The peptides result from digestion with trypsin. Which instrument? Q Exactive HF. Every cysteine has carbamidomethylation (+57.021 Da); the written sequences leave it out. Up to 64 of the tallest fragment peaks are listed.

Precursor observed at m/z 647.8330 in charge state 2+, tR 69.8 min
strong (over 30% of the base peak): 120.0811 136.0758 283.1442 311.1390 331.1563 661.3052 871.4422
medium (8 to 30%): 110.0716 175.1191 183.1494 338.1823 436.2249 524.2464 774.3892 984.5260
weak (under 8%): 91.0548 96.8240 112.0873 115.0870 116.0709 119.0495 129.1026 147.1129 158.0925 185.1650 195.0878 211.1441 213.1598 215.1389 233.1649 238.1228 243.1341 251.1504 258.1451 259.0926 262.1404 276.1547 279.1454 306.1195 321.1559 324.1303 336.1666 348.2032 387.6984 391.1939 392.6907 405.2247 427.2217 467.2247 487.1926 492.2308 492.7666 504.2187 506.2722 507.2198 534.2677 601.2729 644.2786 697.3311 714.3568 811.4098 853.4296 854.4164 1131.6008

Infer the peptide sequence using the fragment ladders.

With m/z 647.8330 and charge 2+, the precursor has a neutral mass of 1293.651 Da.

The y series goes from the C-terminus, and its starting value is water plus a proton (19.018):
y1 175.1191: +156.1013 = R
y2 338.1823: +163.0632 = Y
y3 467.2247: +129.0424 = E
y4 524.2464: +57.0217 = G
y5 661.3052: +137.0588 = H
y6 774.3892: +113.0840 = L/I
y7 871.4422: +97.0530 = P
y8 984.5260: +113.0838 = L/I
y9 1131.6008: +147.0748 = F
Step from the final y ion to the whole peptide (MH+): 163.06 = Y

The peptide comes out as YFLPIHGEYR, calculated mass 1293.651 Da. The mass differences alone cannot distinguish L from I.

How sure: 99%
Explained peaks:
283.14 → a2+
871.44 → y7+
136.08 → Imm-Y
311.14 → b2+
331.16 → y5++
661.31 → y5+
120.08 → Imm-F
338.18 → y2+
110.07 → Imm-H
524.25 → y4+
183.15 → int. LP-CO
175.12 → y1+
774.39 → y6+
984.53 → y8+
436.22 → y7++
348.20 → int. PIH
211.14 → int. LP
324.13 → int. HGE
644.28 → y5-NH3+
854.42 → y7-NH3+
534.27 → int. PIHGE
195.09 → int. HG
158.09 → y1-NH3+
387.70 → y6++
251.15 → int. IH
321.16 → y2-NH3+
306.12 → int. HGE-H2O
697.33 → int. PIHGEY
487.19 → int. HGEY
853.43 → y7-H2O+
112.09 → Imm-R-NH3
492.77 → y8++
467.22 → y3+
1131.60 → y9+
507.22 → y4-NH3+
427.22 → y7-H2O++
405.22 → int. PIHG